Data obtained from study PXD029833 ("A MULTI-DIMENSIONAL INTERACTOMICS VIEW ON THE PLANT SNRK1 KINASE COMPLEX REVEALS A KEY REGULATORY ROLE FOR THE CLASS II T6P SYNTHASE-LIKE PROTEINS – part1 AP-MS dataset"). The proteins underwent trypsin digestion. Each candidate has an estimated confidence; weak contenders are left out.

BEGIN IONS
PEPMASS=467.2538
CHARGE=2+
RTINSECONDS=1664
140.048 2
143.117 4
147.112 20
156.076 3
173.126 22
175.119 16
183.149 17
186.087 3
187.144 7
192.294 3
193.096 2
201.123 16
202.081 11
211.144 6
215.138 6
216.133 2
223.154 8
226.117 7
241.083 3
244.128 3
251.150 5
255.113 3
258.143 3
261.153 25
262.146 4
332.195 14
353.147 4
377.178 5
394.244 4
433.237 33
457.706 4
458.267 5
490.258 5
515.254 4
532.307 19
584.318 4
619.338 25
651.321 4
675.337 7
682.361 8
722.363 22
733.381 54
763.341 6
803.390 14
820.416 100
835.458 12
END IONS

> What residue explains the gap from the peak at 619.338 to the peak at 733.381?
Here the gap is 114.043, a match for asparagine (N) with its residue mass of 114.043.

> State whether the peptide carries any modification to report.
No modifications to list.

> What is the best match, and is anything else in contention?
ISNSVTANK
Confidence: high, 99%

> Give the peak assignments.
147.112 (y1) | 173.126 (a2) | 186.087 (int. AN) | 201.123 (b2) | 202.081 (int. SN) | 244.128 (y2-NH3) | 258.143 (y5-NH3^2) | 261.153 (y2) | 332.195 (y3) | 433.237 (y4) | 532.307 (y5) | 619.338 (y6) | 733.381 (y7) | 803.390 (y8-NH3) | 820.416 (y8)